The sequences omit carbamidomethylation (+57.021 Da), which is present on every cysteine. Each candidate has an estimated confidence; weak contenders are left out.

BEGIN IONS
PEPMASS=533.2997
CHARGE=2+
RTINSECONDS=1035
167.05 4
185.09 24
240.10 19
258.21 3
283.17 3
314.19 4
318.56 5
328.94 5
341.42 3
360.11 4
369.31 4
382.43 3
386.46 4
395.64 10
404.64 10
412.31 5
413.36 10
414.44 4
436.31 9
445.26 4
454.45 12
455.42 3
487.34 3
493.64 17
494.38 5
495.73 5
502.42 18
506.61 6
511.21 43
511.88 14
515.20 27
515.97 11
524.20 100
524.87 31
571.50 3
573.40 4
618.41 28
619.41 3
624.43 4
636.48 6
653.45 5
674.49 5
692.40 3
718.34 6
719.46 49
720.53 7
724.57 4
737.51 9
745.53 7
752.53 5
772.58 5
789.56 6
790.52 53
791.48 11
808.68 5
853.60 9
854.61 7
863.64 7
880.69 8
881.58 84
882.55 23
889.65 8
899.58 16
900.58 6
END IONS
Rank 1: GTVATGR[+10.0083]VER[+10.0083]
Confidence: 99%
Molecular formula: C30[13C]12H76N8[15N]8O15; Calculated mass: 1064.5841 Da; Precursor error: +0.7 ppm; Explained intensity: 44%; Bonds covered: 7 of 9; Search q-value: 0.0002; Protein: Elongation factor Tu (tuf, A6QEK0); Protein's organism: Staphylococcus aureus; Precursor neutral mass: 1064.585 Da
Ion assignments: y1 at 185.09, b3-18 at 240.10, b3 at 258.21, y2 at 314.19, b5-18 at 412.31, y3 at 413.36, y8^2 at 454.45, b6 at 487.34, precursor-18^2 at 524.20, y5-18 at 618.41, b7 at 653.45, y6 at 737.51, b8 at 752.53, y7 at 808.68, a9 at 853.60, b9-18 at 863.64, b9 at 881.58, b9 13C at 882.55, y8-18 at 889.65

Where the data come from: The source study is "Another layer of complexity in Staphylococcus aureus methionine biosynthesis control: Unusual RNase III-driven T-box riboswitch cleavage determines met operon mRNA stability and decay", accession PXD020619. The sample originates from Staphylococcus aureus subsp. aureus str. Newman. Digestion of the proteins employed trypsin. MS2 fragmentation method: CID. Fragments were measured at unit resolution, so match them within 0.5 m/z.